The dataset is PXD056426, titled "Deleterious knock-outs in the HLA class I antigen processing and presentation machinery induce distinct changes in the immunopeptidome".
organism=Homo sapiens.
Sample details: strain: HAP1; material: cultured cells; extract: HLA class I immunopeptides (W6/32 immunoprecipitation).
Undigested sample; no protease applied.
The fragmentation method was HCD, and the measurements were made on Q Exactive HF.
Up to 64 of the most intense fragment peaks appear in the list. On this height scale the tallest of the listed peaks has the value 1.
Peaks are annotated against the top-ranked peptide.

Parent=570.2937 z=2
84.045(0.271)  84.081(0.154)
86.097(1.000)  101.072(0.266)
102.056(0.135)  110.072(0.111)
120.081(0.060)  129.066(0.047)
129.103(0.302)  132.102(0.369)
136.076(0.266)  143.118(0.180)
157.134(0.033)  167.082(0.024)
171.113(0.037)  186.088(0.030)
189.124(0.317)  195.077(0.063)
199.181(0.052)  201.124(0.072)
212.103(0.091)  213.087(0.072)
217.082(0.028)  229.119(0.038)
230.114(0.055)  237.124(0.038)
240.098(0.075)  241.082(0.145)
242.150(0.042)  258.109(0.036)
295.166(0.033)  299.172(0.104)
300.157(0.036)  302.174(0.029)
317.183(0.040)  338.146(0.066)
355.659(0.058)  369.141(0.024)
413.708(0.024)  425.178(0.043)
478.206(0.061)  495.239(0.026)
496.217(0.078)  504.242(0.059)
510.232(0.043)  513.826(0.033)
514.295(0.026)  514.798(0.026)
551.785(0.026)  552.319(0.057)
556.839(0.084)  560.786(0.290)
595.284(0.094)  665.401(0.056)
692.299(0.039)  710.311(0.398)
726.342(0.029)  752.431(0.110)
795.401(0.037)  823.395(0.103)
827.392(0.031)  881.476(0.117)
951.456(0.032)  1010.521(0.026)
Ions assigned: {"immonium E-H2O": 84.045, "immonium L/I": 86.097, "immonium Q": 101.072, "immonium E": 102.056, "immonium H": 110.072, "y1": 132.102, "y2-H2O": 171.113, "QG internal": 186.088, "y2": 189.124, "DI-CO internal": 201.124, "DI internal": 229.119, "IQ internal": 242.150, "y3-H2O": 299.172, "y3-NH3": 300.157, "y3": 317.183, "b3": 338.146, "b7++": 355.659, "b4": 425.178, "b5-H2O": 478.206, "b5": 496.217, "b6": 595.284, "b7-H2O": 692.299, "b7": 710.311, "a8": 795.401, "b8": 823.395, "b9": 951.456}
Best match: AEHSAVDIQGL [very high]
Mods: none; Theoretical neutral mass: 1138.5619 Da; Error: +9.6 ppm; Explained intensity: 57%; Bonds covered: 8 of 10; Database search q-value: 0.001; Precursor neutral mass: 1138.573 Da; Residues whose order the peaks leave open: A1-H3